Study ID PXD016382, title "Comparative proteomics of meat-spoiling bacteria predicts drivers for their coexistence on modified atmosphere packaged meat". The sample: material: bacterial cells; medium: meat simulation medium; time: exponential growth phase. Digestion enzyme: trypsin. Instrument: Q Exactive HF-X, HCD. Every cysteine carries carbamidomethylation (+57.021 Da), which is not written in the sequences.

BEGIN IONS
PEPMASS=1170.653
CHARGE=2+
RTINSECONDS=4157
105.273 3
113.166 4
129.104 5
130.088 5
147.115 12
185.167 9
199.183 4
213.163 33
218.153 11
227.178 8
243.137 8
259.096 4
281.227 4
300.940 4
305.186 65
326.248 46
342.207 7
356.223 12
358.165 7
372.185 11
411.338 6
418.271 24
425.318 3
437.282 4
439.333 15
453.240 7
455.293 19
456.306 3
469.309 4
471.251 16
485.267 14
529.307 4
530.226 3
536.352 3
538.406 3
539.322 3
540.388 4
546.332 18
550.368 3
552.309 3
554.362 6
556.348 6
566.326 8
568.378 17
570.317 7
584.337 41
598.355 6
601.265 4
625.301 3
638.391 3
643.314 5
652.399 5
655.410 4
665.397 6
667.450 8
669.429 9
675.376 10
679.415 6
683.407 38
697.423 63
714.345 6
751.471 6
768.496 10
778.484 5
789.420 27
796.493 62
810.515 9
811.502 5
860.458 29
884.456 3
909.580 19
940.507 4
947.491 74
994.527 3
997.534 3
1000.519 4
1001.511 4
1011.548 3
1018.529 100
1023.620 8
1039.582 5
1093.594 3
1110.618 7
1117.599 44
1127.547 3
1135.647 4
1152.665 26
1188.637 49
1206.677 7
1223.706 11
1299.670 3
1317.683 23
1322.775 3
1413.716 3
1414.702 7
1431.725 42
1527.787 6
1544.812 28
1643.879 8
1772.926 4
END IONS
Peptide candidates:
- IVLLEEVLNEAVASANEQISAK (prob. 0.99)
PTMs: none | Calculated monoisotopic mass: 2339.2584 Da | Protein match: Arginine--tRNA ligase (argS, A0AAW8RDA5) | Position in protein: 379-400 | Order not shown by the fragments: I1-V2
Ions assigned: y1-H2O+ = 129.104 | y1-NH3+ = 130.088 | y1+ = 147.115 | a2+ = 185.167 | int(LL-CO) = 199.183 | b2+ = 213.163 | y2+ = 218.153 | int(LL) = 227.178 | int(LE) = 243.137 | int(EE) = 259.096 | y3+ = 305.186 | b3+ = 326.248 | int(EVL) = 342.207 | int(LLE) = 356.223 | int(EEV) = 358.165 | a4+ = 411.338 | y4+ = 418.271 | b4+ = 439.333 | int(VLLE) = 455.293 | int(LEEV) = 471.251 | int(LLEE) = 485.267 | y5-NH3+ = 529.307 | y5+ = 546.332 | b5-H2O+ = 550.368 | b5+ = 568.378 | a6+ = 669.429 | y6+ = 675.376 | b6-H2O+ = 679.415 | b6+ = 697.423 | a7+ = 768.496 | b7-H2O+ = 778.484 | y7+ = 789.420 | b7+ = 796.493 | y8+ = 860.458 | b8+ = 909.580 | y9+ = 947.491 | y10-H2O+ = 1000.519 | y10-NH3+ = 1001.511 | y10+ = 1018.529 | b9+ = 1023.620 | y11+ = 1117.599 | b10-NH3+ = 1135.647 | b10+ = 1152.665 | y12+ = 1188.637 | b11-NH3+ = 1206.677 | b11+ = 1223.706 | y13-H2O+ = 1299.670 | y13+ = 1317.683 | b12+ = 1322.775 | y14-H2O+ = 1413.716 | y14-NH3+ = 1414.702 | y14+ = 1431.725 | y15-NH3+ = 1527.787 | y15+ = 1544.812 | y16+ = 1643.879 | y17+ = 1772.926